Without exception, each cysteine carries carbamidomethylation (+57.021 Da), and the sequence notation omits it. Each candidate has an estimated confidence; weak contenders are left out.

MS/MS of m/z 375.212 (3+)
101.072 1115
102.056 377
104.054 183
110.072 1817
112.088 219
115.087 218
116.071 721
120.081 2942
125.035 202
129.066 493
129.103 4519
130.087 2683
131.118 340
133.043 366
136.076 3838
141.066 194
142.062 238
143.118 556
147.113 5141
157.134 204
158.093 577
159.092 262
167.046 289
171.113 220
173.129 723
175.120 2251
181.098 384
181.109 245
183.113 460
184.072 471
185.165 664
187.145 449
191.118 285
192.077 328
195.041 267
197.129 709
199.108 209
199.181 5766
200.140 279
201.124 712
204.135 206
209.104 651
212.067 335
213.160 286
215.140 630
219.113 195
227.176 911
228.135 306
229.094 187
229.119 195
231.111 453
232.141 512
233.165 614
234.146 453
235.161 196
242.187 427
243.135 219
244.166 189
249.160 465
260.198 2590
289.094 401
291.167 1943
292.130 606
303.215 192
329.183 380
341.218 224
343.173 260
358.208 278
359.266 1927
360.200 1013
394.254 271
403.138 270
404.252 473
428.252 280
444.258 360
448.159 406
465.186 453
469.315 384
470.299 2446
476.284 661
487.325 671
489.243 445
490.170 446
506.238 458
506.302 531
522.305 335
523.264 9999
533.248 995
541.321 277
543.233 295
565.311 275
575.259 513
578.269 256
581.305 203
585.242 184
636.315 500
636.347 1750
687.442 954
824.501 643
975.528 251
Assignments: y1+ = 147.113, y2+ = 260.198, y3+ = 359.266, y4+ = 487.325, y4++ = 244.166, y6+ = 687.442, y7+ = 824.501, b2+ = 229.094, y1-H2O+ = 129.103, y1-NH3+ = 130.087, y2-H2O+ = 242.187, y4-H2O+ = 469.315, y4-NH3+ = 470.299, b2-NH3+ = 212.067, int. SIQ = 329.183, int. IQV = 341.218, int. SIQV = 428.252, Q immonium = 101.072, H immonium = 110.072
Possible identities: {"NNAHSIQVLK": "99%"}
Formula: C48H82N16O15
Monoisotopic mass: 1122.6146 Da
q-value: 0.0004
Protein match: Guanine nucleotide-binding protein-like 3 (Gnl3, Q8CI11)
Position in protein: 430-439
Protein's organism: Mus musculus

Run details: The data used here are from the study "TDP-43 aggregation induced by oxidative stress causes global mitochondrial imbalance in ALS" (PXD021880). The sample originates from Mus musculus. Digested with trypsin. Mass spectrometer used: Q Exactive HF. Charge deconvolution was applied to those fragments whose charge was readable.